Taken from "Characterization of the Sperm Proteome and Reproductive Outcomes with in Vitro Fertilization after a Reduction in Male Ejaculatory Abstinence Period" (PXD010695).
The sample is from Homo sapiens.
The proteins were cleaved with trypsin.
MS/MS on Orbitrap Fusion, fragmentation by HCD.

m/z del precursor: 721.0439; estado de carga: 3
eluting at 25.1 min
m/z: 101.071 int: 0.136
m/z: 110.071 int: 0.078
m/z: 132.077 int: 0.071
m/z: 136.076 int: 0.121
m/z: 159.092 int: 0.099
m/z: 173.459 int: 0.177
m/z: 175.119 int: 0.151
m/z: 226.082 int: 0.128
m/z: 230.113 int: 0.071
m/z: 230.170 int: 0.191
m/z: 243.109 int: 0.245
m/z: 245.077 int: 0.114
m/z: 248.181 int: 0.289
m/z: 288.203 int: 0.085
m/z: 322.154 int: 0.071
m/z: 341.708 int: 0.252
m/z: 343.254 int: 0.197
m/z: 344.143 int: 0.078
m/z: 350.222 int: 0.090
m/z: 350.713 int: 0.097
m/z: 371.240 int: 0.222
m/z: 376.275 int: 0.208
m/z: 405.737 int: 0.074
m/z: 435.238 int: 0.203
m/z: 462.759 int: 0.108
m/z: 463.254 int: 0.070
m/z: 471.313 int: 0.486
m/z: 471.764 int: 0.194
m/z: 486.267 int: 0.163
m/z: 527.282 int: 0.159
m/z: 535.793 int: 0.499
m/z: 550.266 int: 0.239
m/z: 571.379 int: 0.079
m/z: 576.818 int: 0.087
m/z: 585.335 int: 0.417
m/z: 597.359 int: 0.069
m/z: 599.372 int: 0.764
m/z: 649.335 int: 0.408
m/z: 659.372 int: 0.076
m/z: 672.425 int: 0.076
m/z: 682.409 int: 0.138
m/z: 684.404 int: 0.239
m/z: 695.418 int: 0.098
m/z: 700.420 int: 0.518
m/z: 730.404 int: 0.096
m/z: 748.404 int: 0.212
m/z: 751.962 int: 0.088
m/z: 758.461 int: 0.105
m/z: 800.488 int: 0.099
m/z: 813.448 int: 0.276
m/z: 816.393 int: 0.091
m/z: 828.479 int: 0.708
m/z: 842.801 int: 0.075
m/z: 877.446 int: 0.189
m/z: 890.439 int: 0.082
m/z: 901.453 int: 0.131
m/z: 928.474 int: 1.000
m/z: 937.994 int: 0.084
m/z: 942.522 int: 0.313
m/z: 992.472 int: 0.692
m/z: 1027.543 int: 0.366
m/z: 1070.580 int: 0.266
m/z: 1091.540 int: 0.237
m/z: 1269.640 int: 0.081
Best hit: [TMT6plex]-LQQTQNQVDEVVDIM[Oxidation]R [99%]
Modifications: a TMT 6/10/11-plex tag on the N-terminus and oxidation on M15 | Mass error: +2.4 ppm | Intensity explained: 71% | Organism: Homo sapiens | Neutral mass: 2160.110 Da
Assignments: 101.071: imm(Q); 175.119: y1; 230.113: int QT; 230.170: intact tag; 243.109: int QN; 245.077: int DE; 322.154: y2; 343.254: b1; 344.143: int VDE; 371.240: y3-CH4SO; 435.238: y3; 471.313: b2; 486.267: y4-CH4SO; 550.266: y4; 571.379: a3; 585.335: y5-CH4SO; 599.372: b3; 649.335: y5; 672.425: a4; 682.409: b4-H2O; 684.404: y6-CH4SO; 700.420: b4; 748.404: y6; 800.488: a5; 813.448: y7-CH4SO; 828.479: b5; 877.446: y7; 928.474: y8-CH4SO; 942.522: b6; 992.472: y8; 1027.543: y9-CH4SO; 1070.580: b7; 1091.540: y9; 1269.640: y11-CH4SO